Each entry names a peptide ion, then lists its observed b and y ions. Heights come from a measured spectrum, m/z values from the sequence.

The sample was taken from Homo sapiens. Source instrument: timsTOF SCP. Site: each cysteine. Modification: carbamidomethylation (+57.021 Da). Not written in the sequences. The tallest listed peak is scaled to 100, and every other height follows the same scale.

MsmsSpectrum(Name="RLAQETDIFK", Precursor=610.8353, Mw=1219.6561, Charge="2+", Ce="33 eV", peakList=[(294.181, 66, "y2"), (341.230, 100, "b3"), (407.265, 70, "y3"), (469.288, 84, "b4"), (522.292, 45, "y4"), (598.331, 84, "b5"), (623.340, 78, "y5"), (814.405, 49, "b7"), (927.489, 78, "b8"), (1064.562, 25, "y9"), (1074.558, 29, "b9")])

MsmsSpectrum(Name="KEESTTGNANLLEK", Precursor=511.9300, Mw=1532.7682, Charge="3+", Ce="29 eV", peakList=[(387.187, 100, "b3"), (389.239, 63, "y3"), (459.712, 59, "b9^2"), (474.219, 41, "b4"), (502.324, 47, "y4"), (575.267, 53, "b5"), (687.404, 34, "y6"), (733.336, 59, "b7"), (801.446, 35, "y7")])

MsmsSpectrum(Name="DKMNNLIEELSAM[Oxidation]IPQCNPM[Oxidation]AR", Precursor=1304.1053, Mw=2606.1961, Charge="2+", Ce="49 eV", peakList=[(244.129, 48, "b2"), (603.255, 39, "b5"), (989.429, 100, "y8"), (1087.509, 53, "b9"), (1102.513, 54, "y9"), (1200.593, 30, "b10"), (1249.549, 32, "y10"), (1287.625, 45, "b11"), (1505.697, 32, "b13")])

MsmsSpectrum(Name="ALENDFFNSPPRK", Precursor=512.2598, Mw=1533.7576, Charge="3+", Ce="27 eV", peakList=[(303.214, 45, "y2"), (349.701, 63, "y6^2"), (400.267, 26, "y3"), (423.235, 58, "y7^2"), (496.769, 53, "y8^2"), (497.319, 45, "y4"), (584.352, 36, "y5"), (611.304, 100, "y10^2"), (675.826, 53, "y11^2"), (690.309, 24, "b6"), (698.394, 13, "y6"), (845.463, 40, "y7"), (992.531, 62, "y8"), (1107.558, 25, "y9")])

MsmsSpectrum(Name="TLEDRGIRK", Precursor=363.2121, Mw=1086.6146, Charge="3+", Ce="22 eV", peakList=[(303.214, 17, "y2"), (315.214, 36, "y5^2"), (372.727, 26, "y6^2"), (437.249, 73, "y7^2"), (473.319, 32, "y4"), (493.791, 100, "y8^2")])

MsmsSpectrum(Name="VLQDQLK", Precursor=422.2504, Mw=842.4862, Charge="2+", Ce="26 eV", peakList=[(260.197, 46, "y2"), (388.255, 28, "y3"), (456.245, 36, "b4"), (503.282, 26, "y4"), (631.341, 100, "y5"), (744.425, 93, "y6")])

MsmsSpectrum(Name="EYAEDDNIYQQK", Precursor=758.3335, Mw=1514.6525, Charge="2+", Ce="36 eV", peakList=[(403.230, 73, "y3"), (566.293, 100, "y4"), (679.377, 73, "y5"), (723.247, 42, "b6"), (1023.474, 19, "y8"), (1223.554, 65, "y10")])

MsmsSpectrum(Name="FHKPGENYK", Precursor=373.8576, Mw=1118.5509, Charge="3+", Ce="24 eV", peakList=[(285.135, 69, "b2"), (348.677, 100, "b6^2"), (405.698, 70, "b7^2"), (413.230, 83, "b3"), (418.219, 71, "y7^2"), (424.219, 61, "y3"), (486.749, 71, "y8^2"), (553.262, 42, "y4"), (610.283, 90, "y5"), (707.336, 45, "y6"), (810.389, 40, "b7"), (835.431, 35, "y7")])

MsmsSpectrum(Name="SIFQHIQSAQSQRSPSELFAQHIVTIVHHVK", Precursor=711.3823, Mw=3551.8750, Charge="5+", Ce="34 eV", peakList=[(348.192, 63, "b3"), (383.240, 56, "y3"), (471.246, 78, "b8^2"), (520.299, 30, "y4"), (591.859, 80, "y10^2"), (613.309, 76, "b5"), (619.367, 63, "y5"), (691.407, 100, "y12^2"), (764.941, 89, "y13^2"), (932.568, 64, "y8"), (956.469, 92, "b17^2"), (1045.652, 63, "y9")])

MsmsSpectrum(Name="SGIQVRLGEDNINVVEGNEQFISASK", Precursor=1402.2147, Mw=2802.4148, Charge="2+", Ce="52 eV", peakList=[(392.214, 100, "y4"), (652.366, 71, "y6"), (754.457, 62, "b7"), (940.521, 45, "b9"), (1407.711, 7, "y13")])

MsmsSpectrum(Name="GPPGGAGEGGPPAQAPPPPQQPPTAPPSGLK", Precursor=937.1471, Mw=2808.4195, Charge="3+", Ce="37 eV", peakList=[(482.777, 45, "y10^2"), (598.356, 28, "y6"), (623.278, 61, "b8"), (669.393, 37, "y7"), (756.414, 67, "y15^2"), (770.441, 35, "y8"), (804.941, 90, "y16^2"), (940.007, 100, "y19^2"), (964.546, 33, "y10"), (1130.522, 48, "b14"), (1201.560, 32, "b15")])